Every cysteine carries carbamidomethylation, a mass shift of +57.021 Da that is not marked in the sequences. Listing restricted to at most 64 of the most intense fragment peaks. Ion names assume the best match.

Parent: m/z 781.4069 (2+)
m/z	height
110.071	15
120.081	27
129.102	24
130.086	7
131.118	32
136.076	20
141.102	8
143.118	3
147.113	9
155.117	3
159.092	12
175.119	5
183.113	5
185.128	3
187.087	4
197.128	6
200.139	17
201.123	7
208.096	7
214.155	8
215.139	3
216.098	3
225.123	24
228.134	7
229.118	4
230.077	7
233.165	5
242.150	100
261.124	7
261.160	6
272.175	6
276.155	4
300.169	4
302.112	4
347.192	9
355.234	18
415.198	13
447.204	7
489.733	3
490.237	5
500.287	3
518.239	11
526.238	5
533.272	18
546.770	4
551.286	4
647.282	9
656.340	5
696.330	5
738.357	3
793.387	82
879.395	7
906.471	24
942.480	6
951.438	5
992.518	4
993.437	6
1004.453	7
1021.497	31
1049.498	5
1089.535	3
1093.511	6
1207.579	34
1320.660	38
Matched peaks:
242.15,b2
793.39,y6
1320.66,y10
1207.58,y9
1021.50,y8
225.12,b2-NH3
906.47,y7
129.10,y1-H2O
136.08,imm. Y
533.27,y4
355.23,b3
415.20,int LWD
159.09,imm. W
518.24,int PYWA
647.28,int PYWAE
147.11,y1
347.19,y3
214.16,a2
201.12,int DI-CO
447.20,int PYW
261.12,int PY
130.09,y1-NH3
272.18,int LW-CO
656.34,b5
696.33,y5
300.17,int LW
302.11,int WD
276.16,y2
229.12,int DI
Proposed sequence: LQLWDIPYWAEK
Confidence: confident, 99%
Modifications: none; Monoisotopic mass: 1560.7977 Da; Precursor mass error: +1.0 ppm; Share of listed intensity explained: 69%; Backbone bonds with an ion: 10 of 11; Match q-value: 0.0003; Protein: oligopeptidase A (NEMVEDRAFT_v1g114762, A7SDW2); Protein positions: 337-348; Observed mass: 1560.799 Da; Order taken from the database: L1-Q2

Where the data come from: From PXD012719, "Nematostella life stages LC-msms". The sample analysed here came from Nematostella vectensis. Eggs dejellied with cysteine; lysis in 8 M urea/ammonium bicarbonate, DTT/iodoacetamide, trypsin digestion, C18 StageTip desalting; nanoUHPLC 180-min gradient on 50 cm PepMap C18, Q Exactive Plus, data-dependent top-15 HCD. Cleaved with trypsin. Multiply charged fragments may be listed at their singly charged m/z, since the data were charge-deconvoluted.